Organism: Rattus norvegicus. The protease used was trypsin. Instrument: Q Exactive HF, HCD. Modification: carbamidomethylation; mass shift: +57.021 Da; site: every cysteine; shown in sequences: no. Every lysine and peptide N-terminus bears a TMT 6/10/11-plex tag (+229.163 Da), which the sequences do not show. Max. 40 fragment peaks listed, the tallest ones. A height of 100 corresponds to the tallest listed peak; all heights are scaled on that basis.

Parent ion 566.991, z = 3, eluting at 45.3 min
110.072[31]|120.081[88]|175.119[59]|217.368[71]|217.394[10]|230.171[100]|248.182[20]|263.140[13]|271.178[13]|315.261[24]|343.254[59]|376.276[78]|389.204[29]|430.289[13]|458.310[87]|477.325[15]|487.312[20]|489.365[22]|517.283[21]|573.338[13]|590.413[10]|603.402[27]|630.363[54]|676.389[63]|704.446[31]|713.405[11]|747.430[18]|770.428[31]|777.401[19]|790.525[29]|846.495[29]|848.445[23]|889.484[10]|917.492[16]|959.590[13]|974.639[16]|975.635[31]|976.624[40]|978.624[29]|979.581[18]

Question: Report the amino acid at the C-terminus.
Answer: K, that is, lysine.

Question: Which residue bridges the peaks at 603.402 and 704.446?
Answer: Difference 101.044, in line with threonine (T) (residue mass 101.048).

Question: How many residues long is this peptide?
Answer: A total of 11 residues.

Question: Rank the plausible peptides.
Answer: {"ETGLM[+15.9949]AFTNLK": 0.99}

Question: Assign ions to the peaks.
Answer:
| m/z | ion |
|---|---|
| 120.081 | immonium F |
| 230.171 | intact tag |
| 376.276 | y1 |
| 489.365 | y2 |
| 517.283 | b3 |
| 603.402 | y3 |
| 630.363 | b4 |
| 704.446 | y4 |
| 713.405 | b5-CH4SO |
| 777.401 | b5 |
| 848.445 | b6 |